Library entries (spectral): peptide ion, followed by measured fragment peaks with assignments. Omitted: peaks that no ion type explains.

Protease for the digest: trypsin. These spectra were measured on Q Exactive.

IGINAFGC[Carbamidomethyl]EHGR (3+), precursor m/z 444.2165
1047.433 [127] <y9> / 933.397 [132] <y8> / 862.360 [818] <y7> / 845.335 [29] <y7-NH3> / 715.295 [1000] <y6> / 698.272 [67] <y6-NH3> / 658.266 [108] <y5> / 498.241 [119] <y4> / 467.201 [35] <y8²⁺> / 369.200 [244] <y3>
356.192 [27] <internal GINA> / 352.174 [35] <y3-NH3> / 333.155 [24] <internal NAF> / 329.640 [53] <y5²⁺> / 285.156 [151] <internal GIN> / 232.141 [173] <y2> / 228.134 [56] <internal IN> / 200.139 [24] <internal IN-CO> / 195.088 [24] <internal HG> / 186.088 [123] <internal NA>
185.105 [23] <y3²⁺> / 175.119 [96] <y1> / 171.113 [179] <b2> / 158.093 [255] <y1-NH3> / 143.118 [426] <a2> / 133.043 [56] <immonium C(cam)> / 120.081 [598] <immonium F> / 110.072 [216] <immonium H>
Reliability: 0.99

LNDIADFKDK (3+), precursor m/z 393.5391
836.453 [28] <y7> / 723.366 [461] <y6> / 652.326 [248] <y5> / 537.301 [446] <y4> / 506.224 [51] <internal DFKD> / 391.195 [85] <internal DFK> / 390.232 [158] <y3> / 372.224 [56] <y3-H2O> / 343.161 [120] <b3> / 326.134 [66] <b3-NH3>
262.139 [302] <y2> / 244.128 [73] <y2-H2O> / 228.134 [61] <b2> / 211.107 [67] <b2-NH3> / 147.112 [243] <y1> / 130.086 [160] <y1-NH3> / 129.102 [1000] <y1-H2O> / 120.081 [674] <immonium F>
Reliability: 0.99

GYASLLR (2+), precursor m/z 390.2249
559.357 [1000] <y5> / 542.335 [13] <y5-NH3> / 541.346 [70] <y5-H2O> / 488.320 [432] <y4> / 470.311 [13] <y4-H2O> / 401.287 [71] <y3> / 384.261 [15] <y3-NH3> / 288.204 [42] <y2> / 272.161 [45] <internal ASL> / 271.176 [91] <y2-NH3>
254.150 [56] <internal ASL-H2O> / 221.092 [193] <b2> / 201.124 [26] <internal SL> / 193.097 [966] <a2> / 175.119 [200] <y1> / 158.093 [40] <y1-NH3> / 136.076 [610] <immonium Y> / 86.097 [325] <immonium L/I>
Reliability: 0.99